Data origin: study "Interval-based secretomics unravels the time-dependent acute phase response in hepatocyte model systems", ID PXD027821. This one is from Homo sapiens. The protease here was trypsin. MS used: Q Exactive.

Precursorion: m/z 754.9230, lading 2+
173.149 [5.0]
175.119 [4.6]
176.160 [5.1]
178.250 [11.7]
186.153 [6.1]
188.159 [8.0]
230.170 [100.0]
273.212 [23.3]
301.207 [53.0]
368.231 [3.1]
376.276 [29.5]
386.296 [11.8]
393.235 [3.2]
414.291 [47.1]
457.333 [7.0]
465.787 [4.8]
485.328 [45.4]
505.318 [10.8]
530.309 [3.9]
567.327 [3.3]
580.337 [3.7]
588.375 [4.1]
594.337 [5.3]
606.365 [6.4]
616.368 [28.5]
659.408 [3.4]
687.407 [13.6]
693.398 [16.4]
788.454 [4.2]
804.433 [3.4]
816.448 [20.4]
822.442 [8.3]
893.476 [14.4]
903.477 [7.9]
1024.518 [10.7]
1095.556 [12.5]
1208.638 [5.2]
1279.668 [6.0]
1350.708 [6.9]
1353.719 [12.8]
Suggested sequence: [TMT6plex]-ALAMAESTEK[TMT6plex] (very high)
Formula: C59[13C]8H115N13[15N]2O21S; Share of listed intensity explained: 84%; Bond coverage: 9 of 9; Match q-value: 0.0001; Protein match: E3 ubiquitin-protein ligase HUWE1 (HUWE1, Q7Z6Z7); Protein's organism: Homo sapiens; Measured neutral mass: 1507.831 Da; Residues the ladder does not order: none
Assignments:
173.149 [5.0] (unassigned)
175.119 [4.6] (unassigned)
176.160 [5.1] (unassigned)
178.250 [11.7] (unassigned)
186.153 [6.1] (unassigned)
188.159 [8.0] (unassigned)
230.170 [100.0] (cleaved tag)
273.212 [23.3] (a1)
301.207 [53.0] (b1)
368.231 [3.1] (unassigned)
376.276 [29.5] (y1)
386.296 [11.8] (a2)
393.235 [3.2] (unassigned)
414.291 [47.1] (b2)
457.333 [7.0] (a3)
465.787 [4.8] (unassigned)
485.328 [45.4] (b3)
505.318 [10.8] (y2)
530.309 [3.9] (unassigned)
567.327 [3.3] (unassigned)
580.337 [3.7] (unassigned)
588.375 [4.1] (a4)
594.337 [5.3] (unassigned)
606.365 [6.4] (y3)
616.368 [28.5] (b4)
659.408 [3.4] (a5)
687.407 [13.6] (b5)
693.398 [16.4] (y4)
788.454 [4.2] (a6)
804.433 [3.4] (y5-H2O)
816.448 [20.4] (b6)
822.442 [8.3] (y5)
893.476 [14.4] (y6)
903.477 [7.9] (b7)
1024.518 [10.7] (y7)
1095.556 [12.5] (y8)
1208.638 [5.2] (y9)
1279.668 [6.0] (unassigned)
1350.708 [6.9] (unassigned)
1353.719 [12.8] (unassigned)